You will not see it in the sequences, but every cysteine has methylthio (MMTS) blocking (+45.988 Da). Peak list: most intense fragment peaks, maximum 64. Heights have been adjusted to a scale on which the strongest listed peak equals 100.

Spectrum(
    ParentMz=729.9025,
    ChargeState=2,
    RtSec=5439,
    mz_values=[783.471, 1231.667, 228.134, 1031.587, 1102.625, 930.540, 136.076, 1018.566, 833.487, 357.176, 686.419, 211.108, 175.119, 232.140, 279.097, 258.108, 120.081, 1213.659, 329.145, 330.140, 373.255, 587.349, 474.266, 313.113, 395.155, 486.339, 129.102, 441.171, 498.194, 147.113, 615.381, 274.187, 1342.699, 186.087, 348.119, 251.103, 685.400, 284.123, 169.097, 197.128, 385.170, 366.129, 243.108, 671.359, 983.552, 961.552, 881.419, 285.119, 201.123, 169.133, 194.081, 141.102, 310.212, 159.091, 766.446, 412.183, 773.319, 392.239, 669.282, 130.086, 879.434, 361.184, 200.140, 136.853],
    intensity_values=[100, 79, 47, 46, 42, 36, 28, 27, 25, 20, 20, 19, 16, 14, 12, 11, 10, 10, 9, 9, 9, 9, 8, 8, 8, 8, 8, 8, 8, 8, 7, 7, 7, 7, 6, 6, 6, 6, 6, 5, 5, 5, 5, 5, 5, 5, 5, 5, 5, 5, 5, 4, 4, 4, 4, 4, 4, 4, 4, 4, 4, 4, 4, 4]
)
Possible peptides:
- VQEATFPVILEGR (99%)
Mods: none; Chemical formula: C66H107N17O20; Theoretical neutral mass: 1457.7878 Da; Error: +1.8 ppm; Matched intensity: 65%; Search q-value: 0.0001; Neutral mass: 1457.790 Da
Peaks accounted for: immonium F at 120.081, int PV-CO at 169.133, y_1 at 175.119, int PV at 197.128, a_2 at 200.140, b_2-NH3 at 211.108, b_2 at 228.134, y_2 at 232.140, int QE at 258.108, int PVI at 310.212, int QEA at 329.145, b_3 at 357.176, y_3 at 361.184, y_7++ at 392.239, y_4 at 474.266, y_5 at 587.349, y_12-H2O++ at 671.359, y_6 at 686.419, y_7-NH3 at 766.446, y_7 at 783.471, y_8 at 930.540, y_9 at 1031.587, y_10 at 1102.625, y_11-H2O at 1213.659, y_11 at 1231.667, y_12-NH3 at 1342.699

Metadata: The sample under study is from Marchantia polymorpha. Proteolysis: trypsin. The instrument in this experiment was Orbitrap Exploris 480; ions were fragmented by HCD.